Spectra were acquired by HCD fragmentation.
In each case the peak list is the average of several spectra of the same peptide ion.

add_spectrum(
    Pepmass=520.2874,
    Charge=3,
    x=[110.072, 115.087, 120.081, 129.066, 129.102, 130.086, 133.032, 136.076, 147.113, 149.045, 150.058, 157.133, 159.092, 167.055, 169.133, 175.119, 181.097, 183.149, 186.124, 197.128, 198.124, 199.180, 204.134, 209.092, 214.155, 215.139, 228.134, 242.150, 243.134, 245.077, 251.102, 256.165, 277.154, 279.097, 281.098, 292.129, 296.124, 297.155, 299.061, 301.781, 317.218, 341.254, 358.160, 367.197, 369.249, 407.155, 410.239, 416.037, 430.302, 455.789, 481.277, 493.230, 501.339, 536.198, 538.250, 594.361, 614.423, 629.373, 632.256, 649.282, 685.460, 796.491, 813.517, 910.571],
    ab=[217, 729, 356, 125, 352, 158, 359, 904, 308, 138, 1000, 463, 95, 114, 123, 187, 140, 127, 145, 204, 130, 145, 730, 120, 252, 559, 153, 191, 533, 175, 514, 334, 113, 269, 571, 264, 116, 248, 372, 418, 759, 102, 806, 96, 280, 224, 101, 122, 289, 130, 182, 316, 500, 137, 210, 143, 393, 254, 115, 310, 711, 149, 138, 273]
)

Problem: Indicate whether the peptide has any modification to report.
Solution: None to report.

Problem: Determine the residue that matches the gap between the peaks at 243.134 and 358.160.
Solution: Gap of 115.026 observed, consistent with residue mass 115.027 for aspartate (D).

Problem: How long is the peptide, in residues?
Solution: Its length is 14 residues.

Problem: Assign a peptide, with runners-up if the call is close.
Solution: IEDYQPQALAILGK
Reliability: very high, 99%
Other candidates: none in contention

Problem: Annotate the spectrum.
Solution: 136.076 (imm(Y)), 358.160 (b(3)), 317.218 (y(3)), 204.134 (y(2)), 685.460 (y(7)), 215.139 (a(2)), 243.134 (b(2)), 251.102 (internal-DY-CO), 501.339 (y(5)), 614.423 (y(6)), 129.102 (y(1)-H2O), 256.165 (internal-ALA), 649.282 (b(5)), 147.113 (y(1)), 430.302 (y(4)), 369.249 (internal-ALAI), 910.571 (y(9)), 279.097 (internal-DY), 292.129 (internal-YQ), 297.155 (internal-PQA), 407.155 (internal-DYQ), 481.277 (internal-PQALA), 245.077 (internal-ED), 130.086 (y(1)-NH3), 796.491 (y(8)-NH3), 186.124 (y(2)-H2O), 594.361 (internal-PQALAI), 813.517 (y(8)), 536.198 (internal-EDYQ), 455.789 (y(9)^2), 632.256 (b(5)-NH3), 410.239 (internal-PQAL)

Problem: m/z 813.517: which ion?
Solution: You are looking at y(8) at m/z 813.517, which corresponds to the last 8 residues (QALAILGK), charge 1+.

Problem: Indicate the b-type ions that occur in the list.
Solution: b2, b3 and b5.